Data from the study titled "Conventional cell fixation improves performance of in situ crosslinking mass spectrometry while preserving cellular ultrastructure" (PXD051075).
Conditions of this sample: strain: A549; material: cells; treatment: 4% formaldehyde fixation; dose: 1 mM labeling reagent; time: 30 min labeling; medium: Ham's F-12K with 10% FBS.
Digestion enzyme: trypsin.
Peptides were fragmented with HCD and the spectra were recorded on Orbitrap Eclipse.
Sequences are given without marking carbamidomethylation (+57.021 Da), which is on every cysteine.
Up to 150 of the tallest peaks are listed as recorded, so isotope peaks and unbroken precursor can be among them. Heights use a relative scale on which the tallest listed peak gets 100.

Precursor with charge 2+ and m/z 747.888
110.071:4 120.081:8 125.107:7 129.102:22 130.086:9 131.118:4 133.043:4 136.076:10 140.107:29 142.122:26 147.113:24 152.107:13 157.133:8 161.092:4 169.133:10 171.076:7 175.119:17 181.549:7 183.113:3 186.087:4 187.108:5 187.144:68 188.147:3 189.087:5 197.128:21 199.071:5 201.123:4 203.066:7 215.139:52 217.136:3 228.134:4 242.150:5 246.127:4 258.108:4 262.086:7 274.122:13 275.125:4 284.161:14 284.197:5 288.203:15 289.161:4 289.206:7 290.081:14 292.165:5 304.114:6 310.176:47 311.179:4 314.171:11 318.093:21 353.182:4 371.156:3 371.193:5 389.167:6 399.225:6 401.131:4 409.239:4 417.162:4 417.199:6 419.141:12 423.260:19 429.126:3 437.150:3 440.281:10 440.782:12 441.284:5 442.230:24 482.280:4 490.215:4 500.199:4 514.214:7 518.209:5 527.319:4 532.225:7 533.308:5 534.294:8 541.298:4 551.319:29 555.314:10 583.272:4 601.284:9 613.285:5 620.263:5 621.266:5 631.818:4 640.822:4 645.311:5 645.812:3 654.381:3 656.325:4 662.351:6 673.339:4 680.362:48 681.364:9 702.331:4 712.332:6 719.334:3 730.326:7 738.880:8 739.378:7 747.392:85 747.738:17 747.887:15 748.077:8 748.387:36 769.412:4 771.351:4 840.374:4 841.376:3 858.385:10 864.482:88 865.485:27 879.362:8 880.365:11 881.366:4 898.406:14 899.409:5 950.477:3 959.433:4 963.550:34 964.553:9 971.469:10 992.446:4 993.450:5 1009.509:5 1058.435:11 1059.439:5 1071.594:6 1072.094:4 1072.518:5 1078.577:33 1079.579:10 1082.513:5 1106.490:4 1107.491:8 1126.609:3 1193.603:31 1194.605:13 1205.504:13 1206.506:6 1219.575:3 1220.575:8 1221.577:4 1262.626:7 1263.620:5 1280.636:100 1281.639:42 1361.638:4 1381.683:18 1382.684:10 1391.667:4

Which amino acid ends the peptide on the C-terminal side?
That is lysine (K).

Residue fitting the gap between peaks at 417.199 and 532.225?
Gap 115.026: aspartate (D), residue mass 115.027.

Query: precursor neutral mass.
By the relation M = (m/z − 1.00728) × 2, M is 1493.761 Da.

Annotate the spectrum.
129.102 y1-H2O; 130.086 y1-NH3; 136.076 Imm-Y; 147.113 y1; 161.092 internal TS-CO; 171.076 internal TS-H2O; 187.144 a2; 188.147 a2 isotope; 189.087 internal TS; 197.128 b2-H2O; 203.066 internal SD; 215.139 b2; 242.150 internal QI; 258.108 internal EQ; 284.161 b3-H2O; 284.197 internal VK[Propionyl]; 292.165 y2-H2O; 304.114 internal TSD; 310.176 y2; 311.179 y2 isotope; 314.171 internal K[Propionyl]E; 318.093 internal SDD; 353.182 internal EQI-H2O; 371.193 internal EQI; 399.225 internal DVK[Propionyl]; 417.162 internal SDDV; 417.199 b4; 419.141 internal TSDD; 423.260 y3; 442.230 internal K[Propionyl]EQ; 482.280 y7++; 514.214 b5-H2O; 532.225 b5; 533.308 y4-H2O; 534.294 y4-NH3; 541.298 internal VK[Propionyl]EQ; 551.319 y4; 555.314 internal K[Propionyl]EQI; 613.285 b6-H2O; 631.818 y10-H2O++; 640.822 y10++; 662.351 y5-H2O; 680.362 y5; 681.364 y5 isotope; 738.880 precursor-H2O++; 739.378 precursor-H2O++ isotope; 747.887 precursor++; 864.482 y6; 865.485 y6 isotope; 963.550 y7; 964.553 y7 isotope; 1072.518 b9; 1078.577 y8; 1079.579 y8 isotope; 1193.603 y9; 1194.605 y9 isotope; 1262.626 y10-H2O; 1263.620 y10-H2O isotope; 1280.636 y10; 1281.639 y10 isotope; 1381.683 y11; 1382.684 y11 isotope

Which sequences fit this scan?
LTSDDVK[Propionyl]EQIYK 0.90

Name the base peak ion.
m/z 1280.636 is y10: the last 10 residues (SDDVKEQIYK), charge 1+.

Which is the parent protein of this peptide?
Small ribosomal subunit protein uS15 (RPS13, P62277, Homo sapiens), residues 28 to 39.

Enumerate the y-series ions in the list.
y1, y2, y3, y4, y5, y6, y7, y8, y9, y10 and y11.